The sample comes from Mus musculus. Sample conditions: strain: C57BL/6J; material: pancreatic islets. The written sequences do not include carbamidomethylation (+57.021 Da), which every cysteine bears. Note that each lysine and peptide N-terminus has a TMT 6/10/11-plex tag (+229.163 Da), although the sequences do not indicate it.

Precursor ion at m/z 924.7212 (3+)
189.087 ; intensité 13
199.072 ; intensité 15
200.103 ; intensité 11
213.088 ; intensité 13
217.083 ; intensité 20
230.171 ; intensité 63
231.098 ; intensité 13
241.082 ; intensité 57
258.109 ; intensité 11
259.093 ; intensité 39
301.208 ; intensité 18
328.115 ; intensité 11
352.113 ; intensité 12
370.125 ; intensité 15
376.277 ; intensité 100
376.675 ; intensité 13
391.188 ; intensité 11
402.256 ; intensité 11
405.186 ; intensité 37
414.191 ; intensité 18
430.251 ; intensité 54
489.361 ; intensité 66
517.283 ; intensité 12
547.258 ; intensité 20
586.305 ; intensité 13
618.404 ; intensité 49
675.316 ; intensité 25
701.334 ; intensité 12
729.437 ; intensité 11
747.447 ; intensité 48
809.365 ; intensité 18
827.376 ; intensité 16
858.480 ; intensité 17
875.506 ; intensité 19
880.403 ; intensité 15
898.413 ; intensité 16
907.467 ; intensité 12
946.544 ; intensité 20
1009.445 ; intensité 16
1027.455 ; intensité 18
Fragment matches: 376.277 = y1 | 489.361 = y2 | 618.404 = y3 | 747.447 = y4 | 875.506 = y5 | 946.544 = y6 | 301.208 = b1 | 430.251 = b2 | 517.283 = b3 | 729.437 = y4-H2O | 858.480 = y5-NH3 | 586.305 = b4-H3PO4 | 701.334 = b5-H3PO4 | 402.256 = a2 | 189.087 = ES-CO internal | 199.072 = ES-H2O internal | 200.103 = AQ internal | 217.083 = ES internal | 231.098 = EE-CO internal | 241.082 = EE-H2O internal | 258.109 = QE internal | 259.093 = EE internal | 230.171 = whole tag
Match: AESS(ph)DS(ph)GAESEEEEAQEELK (about even) / AESSDS(ph)GAES(ph)EEEEAQEELK (less likely) / AESS(ph)DSGAES(ph)EEEEAQEELK (less likely)
Source protein: Acyl-CoA-binding domain-containing protein 5 (Acbd5, Q5XG73); Position in protein: 182-201; Observed mass: 2771.142 Da